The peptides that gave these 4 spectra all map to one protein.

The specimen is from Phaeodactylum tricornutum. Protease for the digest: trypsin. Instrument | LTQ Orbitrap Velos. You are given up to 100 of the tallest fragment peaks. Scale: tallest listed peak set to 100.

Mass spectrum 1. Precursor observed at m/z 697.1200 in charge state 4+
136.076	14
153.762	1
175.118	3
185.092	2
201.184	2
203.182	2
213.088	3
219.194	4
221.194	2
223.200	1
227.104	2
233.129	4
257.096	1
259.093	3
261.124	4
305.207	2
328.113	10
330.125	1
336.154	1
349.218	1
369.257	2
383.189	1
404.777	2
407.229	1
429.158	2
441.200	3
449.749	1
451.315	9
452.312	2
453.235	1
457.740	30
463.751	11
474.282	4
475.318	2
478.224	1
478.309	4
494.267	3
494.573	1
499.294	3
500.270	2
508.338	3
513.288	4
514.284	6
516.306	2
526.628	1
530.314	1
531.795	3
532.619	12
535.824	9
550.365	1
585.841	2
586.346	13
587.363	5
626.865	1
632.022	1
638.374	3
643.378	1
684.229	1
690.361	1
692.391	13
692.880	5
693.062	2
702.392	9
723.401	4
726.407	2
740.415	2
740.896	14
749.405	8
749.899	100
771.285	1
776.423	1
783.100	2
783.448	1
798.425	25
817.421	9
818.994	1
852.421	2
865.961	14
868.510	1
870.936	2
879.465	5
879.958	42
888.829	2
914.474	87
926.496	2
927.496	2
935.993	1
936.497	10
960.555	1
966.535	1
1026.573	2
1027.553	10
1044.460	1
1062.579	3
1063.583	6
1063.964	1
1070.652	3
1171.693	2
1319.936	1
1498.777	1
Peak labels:
749.899	b8++
914.474	y7
879.958	b10++
457.740	y7++
798.425	b9++
136.076	immonium Y
740.896	b8-H2O++
692.391	b7++
586.346	b5++
328.113	int. PDD
1027.553	y8
936.497	b11++
817.421	y6
702.392	y5
535.824	b4++
514.284	y8++
587.363	y4
474.282	y3
478.309	b3++
233.129	int. PY-CO
261.124	int. PY
175.118	y1
1070.652	b4
213.088	int. PD
185.092	int. PD-CO
404.777	b2++
369.257	b1++
927.496	b11-H2O++
1171.693	b5
429.158	int. DTPD
1498.777	b8
Putative peptide: (itraq8)-K(itraq8)AFDTPDDPYLPDDILWR - 0.99

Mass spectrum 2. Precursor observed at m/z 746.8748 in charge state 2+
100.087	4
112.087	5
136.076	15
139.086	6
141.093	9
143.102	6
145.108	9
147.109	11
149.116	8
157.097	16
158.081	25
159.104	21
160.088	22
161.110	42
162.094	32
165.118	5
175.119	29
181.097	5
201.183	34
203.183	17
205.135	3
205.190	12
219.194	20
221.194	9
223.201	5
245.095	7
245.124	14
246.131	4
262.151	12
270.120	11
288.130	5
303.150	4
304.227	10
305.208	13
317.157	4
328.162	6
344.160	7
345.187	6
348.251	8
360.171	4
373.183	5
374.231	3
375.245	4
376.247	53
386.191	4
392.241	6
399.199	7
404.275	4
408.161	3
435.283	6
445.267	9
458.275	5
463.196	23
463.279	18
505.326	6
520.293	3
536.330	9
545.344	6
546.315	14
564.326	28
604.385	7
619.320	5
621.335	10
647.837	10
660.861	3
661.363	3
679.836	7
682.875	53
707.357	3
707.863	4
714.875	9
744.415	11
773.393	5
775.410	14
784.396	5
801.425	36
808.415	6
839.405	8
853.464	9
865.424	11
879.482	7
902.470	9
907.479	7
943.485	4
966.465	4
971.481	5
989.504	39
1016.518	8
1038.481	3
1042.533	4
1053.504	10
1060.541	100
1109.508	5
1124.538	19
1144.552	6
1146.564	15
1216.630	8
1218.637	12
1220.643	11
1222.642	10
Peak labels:
376.247	b1
175.119	y1
564.326	b3
463.279	b2
136.076	immonium Y
546.315	b3-H2O
245.124	y2-NH3
262.151	y2
865.424	y7-CH4SO
744.415	b5-CH4SO
1053.504	y9-CH4SO
621.335	y5-CH4SO
445.267	b2-H2O
714.875	parent-CH4SO++
536.330	a3
348.251	a1
907.479	b6-CH4SO
435.283	a2
345.187	y3-CH4SO
808.415	b5
112.087	immonium R-NH3
971.481	b6
943.485	a6
966.465	y8-CH4SO
Putative peptide: (itraq8)-ASTPM(ox)YLM(ox)SR - 0.99

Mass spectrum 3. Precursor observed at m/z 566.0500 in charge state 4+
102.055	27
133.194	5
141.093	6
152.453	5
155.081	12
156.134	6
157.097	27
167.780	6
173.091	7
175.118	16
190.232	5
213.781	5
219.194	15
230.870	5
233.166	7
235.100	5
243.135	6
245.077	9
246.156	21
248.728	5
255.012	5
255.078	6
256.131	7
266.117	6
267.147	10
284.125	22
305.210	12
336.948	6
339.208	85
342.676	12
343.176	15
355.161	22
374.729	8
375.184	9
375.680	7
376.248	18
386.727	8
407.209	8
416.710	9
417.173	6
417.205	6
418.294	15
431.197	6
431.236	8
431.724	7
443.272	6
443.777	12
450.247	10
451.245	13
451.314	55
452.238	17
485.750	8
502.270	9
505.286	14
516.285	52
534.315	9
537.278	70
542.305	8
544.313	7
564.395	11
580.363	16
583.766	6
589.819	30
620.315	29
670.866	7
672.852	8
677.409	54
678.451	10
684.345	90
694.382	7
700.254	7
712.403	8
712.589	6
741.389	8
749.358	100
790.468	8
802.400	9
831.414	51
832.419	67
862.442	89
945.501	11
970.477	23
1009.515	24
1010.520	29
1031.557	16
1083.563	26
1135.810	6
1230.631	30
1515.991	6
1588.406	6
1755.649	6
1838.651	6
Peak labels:
339.208	y3++
451.314	y1
677.409	y3
516.285	y7++
589.819	y8++
1230.631	b7
102.055	immonium E
1083.563	b6
970.477	b5
284.125	int. PGE
355.161	int. PGEA
452.238	b1
580.363	y2
1031.557	y7
305.210	cleaved tag
374.729	y4++
712.403	b3
694.382	b3-H2O
Putative peptide: (itraq8)-M(ox)IFEEIFPGEAPEK(itraq8) - 0.99

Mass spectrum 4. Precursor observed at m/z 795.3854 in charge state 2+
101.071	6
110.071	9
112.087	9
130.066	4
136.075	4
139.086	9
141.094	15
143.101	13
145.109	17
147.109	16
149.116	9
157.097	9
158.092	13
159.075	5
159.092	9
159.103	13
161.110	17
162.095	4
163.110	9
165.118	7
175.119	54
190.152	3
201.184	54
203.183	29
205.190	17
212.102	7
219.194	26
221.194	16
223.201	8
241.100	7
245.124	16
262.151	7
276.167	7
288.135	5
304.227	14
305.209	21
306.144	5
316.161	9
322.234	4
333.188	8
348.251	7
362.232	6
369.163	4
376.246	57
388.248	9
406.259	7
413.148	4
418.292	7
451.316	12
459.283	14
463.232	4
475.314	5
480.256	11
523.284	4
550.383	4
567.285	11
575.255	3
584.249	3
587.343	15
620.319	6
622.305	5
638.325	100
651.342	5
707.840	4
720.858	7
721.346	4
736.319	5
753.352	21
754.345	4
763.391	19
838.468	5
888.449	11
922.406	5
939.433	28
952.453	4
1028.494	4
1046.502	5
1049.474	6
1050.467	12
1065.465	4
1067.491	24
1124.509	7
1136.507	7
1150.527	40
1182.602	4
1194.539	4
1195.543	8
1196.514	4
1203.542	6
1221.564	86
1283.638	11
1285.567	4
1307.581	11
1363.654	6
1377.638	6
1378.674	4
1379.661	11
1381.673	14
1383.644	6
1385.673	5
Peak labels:
638.325	y6
376.246	b1
175.119	y1
1150.527	y10-CH4SO
939.433	y8
1067.491	y9
753.352	y7
763.391	parent-CH4SO++
245.124	y2-NH3
587.343	b3-CH4SO
459.283	b2-CH4SO
158.092	y1-NH3
1050.467	y9-NH3
567.285	y5
888.449	b5-CH4SO
480.256	y4
159.092	immonium W
112.087	immonium R-NH3
316.161	y3-NH3
333.188	y3
262.151	y2
348.251	a1
620.319	y6-H2O
1049.474	y9-H2O
101.071	immonium Q
922.406	y8-NH3
651.342	b3
288.135	int. ASF-H2O
736.319	y7-NH3
306.144	int. ASF
1196.514	y10-H2O
523.284	b2
463.232	y4-NH3
952.453	b5
Putative peptide: (itraq8)-AM(ox)QWDASFASR - 0.99

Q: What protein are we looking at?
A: asparagine synthase (glutamine-hydrolyzing) (PTTT1_LOCUS26510, A0A8J9X5K3).

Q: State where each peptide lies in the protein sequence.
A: ASTPMYLMSR (110-119), KAFDTPDDPYLPDDILWR (227-244), MIFEEIFPGEAPEK (296-309), AMQWDASFASR (324-334).

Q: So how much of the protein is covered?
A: Covered residues: 53/369 (14%).